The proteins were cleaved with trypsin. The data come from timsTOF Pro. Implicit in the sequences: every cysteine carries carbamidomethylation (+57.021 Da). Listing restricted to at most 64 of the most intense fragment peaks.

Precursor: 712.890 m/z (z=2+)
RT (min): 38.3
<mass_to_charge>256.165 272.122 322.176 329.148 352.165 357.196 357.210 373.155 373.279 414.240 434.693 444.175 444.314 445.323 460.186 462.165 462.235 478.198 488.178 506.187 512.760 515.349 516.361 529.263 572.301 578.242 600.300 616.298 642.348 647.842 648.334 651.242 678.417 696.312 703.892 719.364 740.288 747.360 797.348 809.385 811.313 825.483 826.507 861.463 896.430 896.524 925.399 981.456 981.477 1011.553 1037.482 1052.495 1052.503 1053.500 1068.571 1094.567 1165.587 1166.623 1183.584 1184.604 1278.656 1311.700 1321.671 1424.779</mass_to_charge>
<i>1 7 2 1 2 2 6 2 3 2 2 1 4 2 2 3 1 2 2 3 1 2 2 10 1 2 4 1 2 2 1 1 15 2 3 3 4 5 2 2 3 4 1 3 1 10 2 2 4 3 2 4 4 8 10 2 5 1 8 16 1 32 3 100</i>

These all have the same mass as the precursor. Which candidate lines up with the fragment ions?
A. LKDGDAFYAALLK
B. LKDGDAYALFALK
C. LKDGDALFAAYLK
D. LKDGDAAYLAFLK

A fits best.

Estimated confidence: 0.99
Annotation: 373.279 = y3, 444.314 = y4, 515.349 = y5, 678.417 = y6, 825.483 = y7, 896.524 = y8, 1011.553 = y9, 1068.571 = y10, 1183.584 = y11, 1311.700 = y12, 357.210 = b3, 414.240 = b4, 529.263 = b5, 600.300 = b6, 747.360 = b7, 981.477 = b9, 1052.503 = b10, 1165.587 = b11, 1278.656 = b12, 647.842 = y12-17^2+, 572.301 = a6, 703.892 = parent-18^2+, 1424.779 = parent, 256.165 = internal-AAL